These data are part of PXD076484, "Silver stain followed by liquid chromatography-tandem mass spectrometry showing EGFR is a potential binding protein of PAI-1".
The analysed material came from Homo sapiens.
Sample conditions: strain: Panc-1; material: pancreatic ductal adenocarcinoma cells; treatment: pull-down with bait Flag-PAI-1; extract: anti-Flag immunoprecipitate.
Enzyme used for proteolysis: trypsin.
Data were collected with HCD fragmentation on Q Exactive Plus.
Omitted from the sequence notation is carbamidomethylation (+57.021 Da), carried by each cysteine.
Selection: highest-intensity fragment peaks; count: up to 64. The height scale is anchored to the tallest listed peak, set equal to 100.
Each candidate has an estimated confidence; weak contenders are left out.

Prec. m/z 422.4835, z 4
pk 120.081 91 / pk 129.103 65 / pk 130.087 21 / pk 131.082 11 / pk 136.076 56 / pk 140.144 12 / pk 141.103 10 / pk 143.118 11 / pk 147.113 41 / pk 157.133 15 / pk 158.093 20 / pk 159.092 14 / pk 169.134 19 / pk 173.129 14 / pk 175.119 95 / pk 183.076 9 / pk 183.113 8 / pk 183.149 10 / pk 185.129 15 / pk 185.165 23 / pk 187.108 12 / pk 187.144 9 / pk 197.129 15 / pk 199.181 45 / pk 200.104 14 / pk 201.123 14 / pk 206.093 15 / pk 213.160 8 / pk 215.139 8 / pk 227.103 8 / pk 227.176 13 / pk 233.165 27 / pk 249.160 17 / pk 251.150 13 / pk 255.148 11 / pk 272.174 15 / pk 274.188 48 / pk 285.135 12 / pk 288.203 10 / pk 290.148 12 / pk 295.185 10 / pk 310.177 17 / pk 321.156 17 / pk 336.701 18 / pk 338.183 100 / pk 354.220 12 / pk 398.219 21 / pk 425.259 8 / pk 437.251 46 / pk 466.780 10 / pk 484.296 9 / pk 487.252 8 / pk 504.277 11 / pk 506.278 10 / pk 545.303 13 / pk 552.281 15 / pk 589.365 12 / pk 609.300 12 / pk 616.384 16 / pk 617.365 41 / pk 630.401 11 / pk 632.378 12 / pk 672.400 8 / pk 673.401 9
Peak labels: 175.119 y1 +R; 338.183 y2 +Y; 437.251 y3 +V; 552.281 y4 +D; 609.300 y5 +G; 398.219 b3 +LFH; 425.259 b7^2; 158.093 y1-NH3; 321.156 y2-NH3; 466.780 b8-H2O^2; 233.165 a2; 120.081 imm(F); 136.076 imm(Y)
Proposed peptide: LFHVRPVTQGDVYR
Confidence: confident
Runners-up: none in contention
Modified residues: none
Calculated mass: 1685.9002 Da
Share of listed intensity explained: 39%
Backbone bonds with an ion: 7 of 13
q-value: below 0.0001
Precursor neutral mass: 1685.905 Da
Order not shown by the fragments: L1-H3, V4-V7, T8-Q9